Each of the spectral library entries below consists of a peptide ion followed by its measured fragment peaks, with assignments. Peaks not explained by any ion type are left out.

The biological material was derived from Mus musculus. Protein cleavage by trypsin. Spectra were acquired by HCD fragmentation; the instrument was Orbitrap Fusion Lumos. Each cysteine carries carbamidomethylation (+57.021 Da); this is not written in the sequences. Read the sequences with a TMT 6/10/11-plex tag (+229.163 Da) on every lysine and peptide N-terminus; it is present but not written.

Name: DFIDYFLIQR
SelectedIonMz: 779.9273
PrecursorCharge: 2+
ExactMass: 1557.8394
x: [120.081, 136.076, 158.092, 175.119, 230.170, 233.165, 242.150, 261.160, 279.098, 283.144, 286.151, 303.178, 311.139, 345.197, 376.187, 399.235, 416.262, 424.223, 426.166, 464.271, 492.266, 529.346, 539.250, 577.355, 605.350, 676.415, 720.377, 770.922, 839.477, 855.445, 883.440, 937.478, 954.504, 1002.513, 1030.508, 1067.588, 1115.597, 1143.592, 1214.656, 1256.677]
h: [21, 19, 3, 26, 21, 3, 4, 3, 3, 3, 13, 7, 6, 34, 4, 4, 4, 6, 7, 14, 22, 5, 7, 5, 13, 6, 100, 2, 84, 9, 69, 3, 19, 16, 66, 11, 4, 28, 39, 5]
ann: ["Imm-F", "Imm-Y", "y1-NH3", "y1", "intact tag", "internal FI-CO", "internal IQ", "internal FI", "internal DY", "internal YF-CO", "y2-NH3", "y2", "internal YF", "b1", "internal FID", "y3-NH3", "y3", "internal YFL", "internal DYF", "a2", "b2", "y4", "internal FIDY", "a3", "b3", "y5", "b4", "precursor-H2O^2", "y6", "a5", "b5", "y7-NH3", "y7", "a6", "b6", "y8", "a7", "b7", "y9", "b8"]
How sure: 0.99

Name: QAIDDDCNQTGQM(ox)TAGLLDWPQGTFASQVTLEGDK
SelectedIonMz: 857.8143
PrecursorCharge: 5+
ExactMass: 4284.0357
x: [120.081, 159.092, 187.144, 215.139, 216.098, 226.119, 230.170, 249.090, 283.140, 358.229, 376.276, 384.188, 429.266, 491.302, 531.256, 542.350, 548.324, 602.293, 657.376, 659.356, 677.366, 772.402, 790.450, 887.429, 891.497, 903.974, 990.565, 1019.465, 1047.459, 1161.501, 1205.652, 1261.565, 1276.690, 1289.559, 1372.590, 1390.607, 1430.608, 1447.629, 1558.663, 1575.684]
h: [9, 46, 11, 6, 7, 12, 18, 5, 9, 10, 55, 7, 19, 20, 6, 29, 100, 8, 22, 10, 80, 19, 28, 37, 42, 7, 15, 6, 19, 25, 8, 5, 5, 23, 6, 17, 4, 9, 6, 9]
ann: ["Imm-F", "Imm-W", "internal TL-CO", "internal TL", "internal SQ", "internal PQ", "intact tag", "internal M(ox)T", "internal PQG", "b1", "y1", "internal PQGT", "b2", "y2", "internal PQGTF", "b3", "y3", "internal PQGTFA", "b4", "y4-H2O", "y4", "b5", "y5", "b6", "y6", "y15^2", "y7", "a7", "b7", "b8", "y9", "a9", "y10", "b9", "b10-H2O", "b10", "b11-NH3", "b11", "b12-NH3", "b12"]
How sure: 0.99

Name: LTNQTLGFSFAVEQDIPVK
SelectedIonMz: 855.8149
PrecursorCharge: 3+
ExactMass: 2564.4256
x: [120.081, 201.123, 207.113, 229.118, 230.170, 235.108, 244.092, 343.254, 355.124, 373.136, 376.276, 475.344, 558.345, 572.397, 685.481, 686.403, 769.439, 787.451, 800.511, 872.538, 900.534, 928.566, 957.556, 1104.625, 1173.643, 1191.657, 1192.661, 1409.757]
h: [42, 9, 6, 6, 50, 6, 9, 11, 11, 5, 70, 10, 5, 100, 16, 16, 8, 20, 8, 6, 19, 5, 27, 12, 9, 9, 12, 6]
ann: ["Imm-F", "internal VE-CO", "internal FS-CO", "internal VE", "intact tag", "internal FS", "internal QD", "b1", "internal EQD-H2O", "internal EQD", "y1", "y2", "b3", "y3", "y4", "b4", "b5-H2O", "b5", "y5", "a6", "b6", "y6", "b7", "b8", "b9-H2O", "b9", "b9 M+1", "b11"]
How sure: 0.99

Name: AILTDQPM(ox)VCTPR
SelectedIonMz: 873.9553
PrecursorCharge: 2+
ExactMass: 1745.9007
x: [175.119, 230.170, 255.146, 272.172, 273.213, 301.207, 312.155, 330.166, 386.297, 414.292, 527.377, 628.425, 743.450, 812.406, 871.511, 940.468, 1051.606]
h: [47, 100, 18, 16, 24, 49, 30, 15, 18, 36, 24, 15, 44, 11, 26, 25, 10]
ann: ["y1", "intact tag", "y2-NH3", "y2", "a1", "b1", "internal LTD-H2O", "internal LTD", "a2", "b2", "b3", "b4", "b5", "y7-CH4SO", "b6", "y8-CH4SO", "b8-CH4SO"]
How sure: 0.99

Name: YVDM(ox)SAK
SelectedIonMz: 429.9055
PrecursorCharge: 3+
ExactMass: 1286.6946
x: [136.076, 230.170, 263.070, 359.249, 365.239, 376.276, 393.234, 447.313, 464.307, 492.302, 516.334, 534.345, 607.329, 690.366, 754.365]
h: [15, 62, 2, 2, 20, 100, 57, 37, 11, 33, 5, 22, 99, 7, 3]
ann: ["Imm-Y", "intact tag", "internal DM(ox)", "y1-NH3", "a1", "y1", "b1", "y2", "a2", "b2", "y3-H2O", "y3", "b3", "b4-CH4SO", "b4"]
How sure: 0.99